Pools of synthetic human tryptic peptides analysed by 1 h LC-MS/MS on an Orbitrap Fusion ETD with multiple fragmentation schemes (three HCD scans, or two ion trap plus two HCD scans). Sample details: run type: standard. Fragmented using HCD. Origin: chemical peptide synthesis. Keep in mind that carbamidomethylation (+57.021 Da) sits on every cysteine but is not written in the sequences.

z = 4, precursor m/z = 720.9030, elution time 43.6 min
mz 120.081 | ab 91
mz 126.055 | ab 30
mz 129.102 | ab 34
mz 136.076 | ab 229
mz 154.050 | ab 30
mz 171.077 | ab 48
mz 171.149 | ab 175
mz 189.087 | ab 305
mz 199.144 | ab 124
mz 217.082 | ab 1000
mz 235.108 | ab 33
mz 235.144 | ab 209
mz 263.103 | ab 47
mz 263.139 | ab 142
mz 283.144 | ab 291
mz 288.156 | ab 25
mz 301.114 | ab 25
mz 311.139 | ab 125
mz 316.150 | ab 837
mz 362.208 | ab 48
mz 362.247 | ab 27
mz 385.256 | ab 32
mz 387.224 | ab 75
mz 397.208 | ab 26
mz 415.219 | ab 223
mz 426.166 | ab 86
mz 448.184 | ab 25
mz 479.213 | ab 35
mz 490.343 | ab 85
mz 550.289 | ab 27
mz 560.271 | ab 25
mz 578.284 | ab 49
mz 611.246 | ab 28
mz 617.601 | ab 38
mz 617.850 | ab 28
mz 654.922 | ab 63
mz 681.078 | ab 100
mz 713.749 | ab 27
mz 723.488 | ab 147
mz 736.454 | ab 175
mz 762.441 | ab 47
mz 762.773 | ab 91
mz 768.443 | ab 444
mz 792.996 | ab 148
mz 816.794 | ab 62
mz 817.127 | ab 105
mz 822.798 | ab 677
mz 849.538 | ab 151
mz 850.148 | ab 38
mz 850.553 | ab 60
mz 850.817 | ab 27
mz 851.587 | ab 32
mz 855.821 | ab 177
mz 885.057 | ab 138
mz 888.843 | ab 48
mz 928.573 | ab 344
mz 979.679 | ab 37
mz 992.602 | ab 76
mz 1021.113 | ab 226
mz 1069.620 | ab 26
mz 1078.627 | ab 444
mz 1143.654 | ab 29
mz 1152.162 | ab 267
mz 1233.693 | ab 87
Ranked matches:
1) SEVVYFDGQSALLYTLDKKPLKPIR | secure
Modified residues: none
Chemical formula: C134H214N32O38
Error: +1.1 ppm
Precursor neutral mass: 2879.583 Da
Annotation:
- b2, 217.082
- b3, 316.150
- y21^3, 822.798
- y20^3, 768.443
- y19^2, 1078.627
- y16^2, 928.573
- a2, 189.087
- internal YF-CO, 283.144
- y20^2, 1152.162
- immonium Y, 136.076
- y18^2, 1021.113
- b4, 415.219
- internal VY-CO, 235.144
- y22^3, 855.821
- internal VV-CO, 171.149
- y12^2, 736.454
- y14^2, 849.538
- y13^2, 792.996
- y6, 723.488
- internal VY, 263.139
- y15^2, 885.057
- internal YF, 311.139
- internal VV, 199.144
- y18^3, 681.078
- immonium F, 120.081
- y21^2, 1233.693
- internal YFD, 426.166
- y8^2, 490.343
- y17^2, 992.602
- a4, 387.224
- y11^2, 654.922
- b5, 578.284
- internal VVY, 362.208
- y23^3, 888.843
- internal FD, 263.103
- y8, 979.679
- internal FD-CO, 235.108
- y3, 385.256
- y7, 851.587
- y20-NH3^2, 1143.654
- a5, 550.289
- y6^2, 362.247
- b4-H2O, 397.208
- y19-H2O^2, 1069.620
- internal FDGQ, 448.184
- a3, 288.156
- b5-H2O, 560.271
- internal DGQ, 301.114